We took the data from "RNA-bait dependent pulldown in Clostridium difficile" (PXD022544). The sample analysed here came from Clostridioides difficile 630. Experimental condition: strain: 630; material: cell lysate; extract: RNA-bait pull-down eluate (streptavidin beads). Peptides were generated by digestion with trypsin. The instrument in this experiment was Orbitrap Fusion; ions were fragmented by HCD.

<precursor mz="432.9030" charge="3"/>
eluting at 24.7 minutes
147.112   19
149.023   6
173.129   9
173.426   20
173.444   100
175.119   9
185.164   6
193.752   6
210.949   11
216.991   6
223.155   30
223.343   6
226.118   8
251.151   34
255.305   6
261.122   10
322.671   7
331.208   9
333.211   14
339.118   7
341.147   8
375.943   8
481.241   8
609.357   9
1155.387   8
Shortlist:
#1 HIPENPYISVK | fairly confident, 90%
Modified residues: none
Calculated mass: 1295.6874 Da
Matched intensity: 31%
Bonds covered: 4 of 10
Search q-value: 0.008
Taxon: Clostridioides difficile
Precursor neutral mass: 1295.687 Da
Residues the ladder does not order: H1-I2, P3-P6, Y7-I8, S9-V10
Ion assignments:
y1	147.112
a2	223.155
b2	251.151
y3	333.211
int PEN	341.147
y5	609.357